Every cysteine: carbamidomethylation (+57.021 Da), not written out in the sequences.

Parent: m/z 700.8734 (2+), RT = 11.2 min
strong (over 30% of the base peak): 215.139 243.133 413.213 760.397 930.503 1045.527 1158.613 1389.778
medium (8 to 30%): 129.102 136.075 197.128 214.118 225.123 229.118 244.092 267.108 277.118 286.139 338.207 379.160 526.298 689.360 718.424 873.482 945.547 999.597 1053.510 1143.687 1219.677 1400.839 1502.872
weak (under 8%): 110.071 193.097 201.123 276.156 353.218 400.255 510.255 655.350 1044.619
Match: EILDGLAYIHEK
Match confidence: very strong
Modifications: none
Formula: C64H101N15O20
Error: -1.8 ppm
Explained intensity: 69%
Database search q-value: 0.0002
Labelled peaks: a2 (215.139) | y3 (413.213) | y9 (1045.527) | y10 (1158.613) | y6 (760.397) | y8 (930.503) | b2 (243.133) | y5 (689.360) | int(LDG) (286.139) | y4 (526.298) | Y immonium (136.075) | int(HE) (267.108) | int(LD) (229.118) | y7 (873.482) | y1-H2O (129.102) | b2-H2O (225.123) | b3-H2O (338.207) | b5-H2O (510.255) | y2 (276.156) | int(LD-CO) (201.123) | H immonium (110.071)

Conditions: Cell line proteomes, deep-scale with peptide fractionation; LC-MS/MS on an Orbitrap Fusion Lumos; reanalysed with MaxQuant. The protein sample was treated with trypsin for digestion. The experiment used Orbitrap Fusion Lumos as its mass spectrometer.